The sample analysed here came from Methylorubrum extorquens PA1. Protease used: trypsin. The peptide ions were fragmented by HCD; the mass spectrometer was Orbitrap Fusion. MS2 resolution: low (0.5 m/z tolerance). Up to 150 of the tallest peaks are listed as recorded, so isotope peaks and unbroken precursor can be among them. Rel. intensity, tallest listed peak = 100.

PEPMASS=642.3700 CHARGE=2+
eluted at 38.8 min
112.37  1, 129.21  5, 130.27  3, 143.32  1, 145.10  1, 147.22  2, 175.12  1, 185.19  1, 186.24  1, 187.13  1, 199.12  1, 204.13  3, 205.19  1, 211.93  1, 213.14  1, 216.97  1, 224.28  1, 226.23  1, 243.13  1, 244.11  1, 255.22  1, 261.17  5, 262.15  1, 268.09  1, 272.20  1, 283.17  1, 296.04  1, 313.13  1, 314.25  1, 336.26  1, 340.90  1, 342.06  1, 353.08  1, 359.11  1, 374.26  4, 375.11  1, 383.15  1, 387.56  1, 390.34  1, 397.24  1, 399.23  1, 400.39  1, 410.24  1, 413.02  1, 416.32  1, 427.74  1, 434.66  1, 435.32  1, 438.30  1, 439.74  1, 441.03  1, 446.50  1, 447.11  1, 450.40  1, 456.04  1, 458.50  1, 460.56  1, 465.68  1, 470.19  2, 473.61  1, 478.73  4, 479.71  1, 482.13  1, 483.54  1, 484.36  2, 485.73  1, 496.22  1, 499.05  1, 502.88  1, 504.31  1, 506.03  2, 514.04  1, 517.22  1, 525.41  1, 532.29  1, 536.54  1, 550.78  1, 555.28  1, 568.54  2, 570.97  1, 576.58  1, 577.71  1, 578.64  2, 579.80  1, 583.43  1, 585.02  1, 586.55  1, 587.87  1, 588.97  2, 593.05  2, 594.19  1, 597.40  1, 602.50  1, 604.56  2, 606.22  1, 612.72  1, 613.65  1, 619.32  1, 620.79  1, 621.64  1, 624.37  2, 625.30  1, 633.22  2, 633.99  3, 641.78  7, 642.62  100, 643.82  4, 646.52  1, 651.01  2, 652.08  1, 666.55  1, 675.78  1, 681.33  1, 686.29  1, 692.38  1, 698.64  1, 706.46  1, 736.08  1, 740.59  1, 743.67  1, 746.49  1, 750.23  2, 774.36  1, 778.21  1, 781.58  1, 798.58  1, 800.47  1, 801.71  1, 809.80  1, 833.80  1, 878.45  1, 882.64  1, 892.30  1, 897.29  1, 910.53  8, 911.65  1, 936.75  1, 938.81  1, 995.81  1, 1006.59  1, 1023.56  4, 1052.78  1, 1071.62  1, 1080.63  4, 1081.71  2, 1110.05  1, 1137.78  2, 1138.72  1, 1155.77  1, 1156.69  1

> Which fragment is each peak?
y1 147.22, y2 204.13, y3 261.17, y4 374.26, y8 800.47, y9++ 478.73, y10 1071.62, b2 213.14, b4 484.36, b8 910.53, b9 1023.56, b10 1080.63, y1-H2O 129.21, y2-NH3 187.13, y3-H2O 243.13, y3-NH3 244.11, b9-NH3 1006.59, a2 185.19, y4 M+1 375.11, b8 M+1 911.65, b10 M+1 1081.71

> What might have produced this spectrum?
VLDRPLSEIGGK [almost certain]

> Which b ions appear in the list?
b2, b4, b8, b9 and b10.

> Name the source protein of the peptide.
Porphobilinogen deaminase (hemC, A0AAX3WET6), residues 49 to 60.